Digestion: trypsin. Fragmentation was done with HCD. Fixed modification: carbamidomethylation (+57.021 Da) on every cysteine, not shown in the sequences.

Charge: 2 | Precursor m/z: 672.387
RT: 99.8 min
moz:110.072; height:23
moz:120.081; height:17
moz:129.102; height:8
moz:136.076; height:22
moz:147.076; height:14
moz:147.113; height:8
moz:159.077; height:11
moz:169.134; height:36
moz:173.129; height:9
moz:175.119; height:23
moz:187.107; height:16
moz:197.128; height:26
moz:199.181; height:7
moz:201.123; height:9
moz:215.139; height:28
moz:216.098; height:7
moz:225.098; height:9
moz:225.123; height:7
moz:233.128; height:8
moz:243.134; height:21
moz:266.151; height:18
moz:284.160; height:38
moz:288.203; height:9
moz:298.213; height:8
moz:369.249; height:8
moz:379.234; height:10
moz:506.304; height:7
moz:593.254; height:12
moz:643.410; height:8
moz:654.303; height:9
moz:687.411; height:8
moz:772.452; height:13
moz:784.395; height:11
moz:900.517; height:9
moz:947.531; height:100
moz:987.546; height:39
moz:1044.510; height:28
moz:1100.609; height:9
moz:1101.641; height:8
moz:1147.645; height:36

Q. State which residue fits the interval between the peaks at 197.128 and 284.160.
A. A difference of 87.032 is observed; it matches serine (S), residue mass 87.032.

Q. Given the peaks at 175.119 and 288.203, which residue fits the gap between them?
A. Peak-to-peak difference 113.084; matches leucine or isoleucine (L/I), residue mass 113.084.

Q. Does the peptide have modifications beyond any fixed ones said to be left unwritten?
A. No, nothing to report.

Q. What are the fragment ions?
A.
- 175.12: y1+ +R
- 288.20: y2+ +L
- 687.41: y7+
- 947.53: y9+ +PY
- 1147.65: y11+ +SL
- 197.13: b2+ +PV
- 284.16: b3+ +S
- 266.15: b3-H2O+
- 379.23: b4-H2O+
- 169.13: a2+
- 159.08: internal-GT
- 173.13: internal-SL-CO
- 187.11: internal-VS
- 201.12: internal-SL
- 215.14: internal-TL
- 136.08: immonium Y

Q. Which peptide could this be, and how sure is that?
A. PVSLPYGAGTLLR
How sure: firm, 99%

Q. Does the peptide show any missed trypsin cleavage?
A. No missed cleavages.